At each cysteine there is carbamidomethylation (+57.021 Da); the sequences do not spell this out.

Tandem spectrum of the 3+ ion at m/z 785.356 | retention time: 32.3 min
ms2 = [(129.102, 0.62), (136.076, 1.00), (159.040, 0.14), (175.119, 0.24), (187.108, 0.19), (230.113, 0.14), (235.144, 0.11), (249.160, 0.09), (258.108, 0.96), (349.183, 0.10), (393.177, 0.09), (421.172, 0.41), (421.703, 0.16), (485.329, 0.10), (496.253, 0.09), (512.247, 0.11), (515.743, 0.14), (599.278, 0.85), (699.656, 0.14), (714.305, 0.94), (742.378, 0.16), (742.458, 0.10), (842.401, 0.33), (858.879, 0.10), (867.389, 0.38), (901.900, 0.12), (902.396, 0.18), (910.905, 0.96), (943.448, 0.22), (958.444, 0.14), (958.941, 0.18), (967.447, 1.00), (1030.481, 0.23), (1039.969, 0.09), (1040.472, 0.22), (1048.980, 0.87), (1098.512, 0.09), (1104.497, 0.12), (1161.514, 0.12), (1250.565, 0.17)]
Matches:
* [Carbamyl]-DVYLSPRDDGYSTKDSYSSR	99%
Mods: carbamylation on the N-terminus; Chemical formula: C99H148N28O39; Backbone bonds with an ion: 15 of 19; Precursor neutral mass: 2353.046 Da
Fragment annotation:
m/z 136.076: imm. Y
m/z 159.040: b1
m/z 175.119: y1
m/z 230.113: a2
m/z 258.108: b2
m/z 349.183: y3
m/z 393.177: a3
m/z 421.172: b3
m/z 421.703: y7^2
m/z 512.247: y4
m/z 515.743: y9^2
m/z 599.278: y5
m/z 699.656: y18^3
m/z 714.305: y6
m/z 842.401: y7
m/z 858.879: y15-NH3^2
m/z 867.389: y15^2
m/z 901.900: y16-H2O^2
m/z 902.396: y16-NH3^2
m/z 910.905: y16^2
m/z 943.448: y8
m/z 958.444: y17-H2O^2
m/z 958.941: y17-NH3^2
m/z 967.447: y17^2
m/z 1030.481: y9
m/z 1039.969: y18-H2O^2
m/z 1040.472: y18-NH3^2
m/z 1048.980: y18^2
m/z 1098.512: y19^2
m/z 1104.497: b9
m/z 1161.514: b10
m/z 1250.565: y11

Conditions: The sample is from Homo sapiens. Conditions of this sample: clinical group: histologically normal; time: adult; material: natural killer cells; extract: basic reversed-phase peptide fractionation; method: basic reversed-phase fractionation, LTQ Orbitrap Elite; fraction: 17. Enzyme used for proteolysis: trypsin. Ion dissociation was performed by HCD.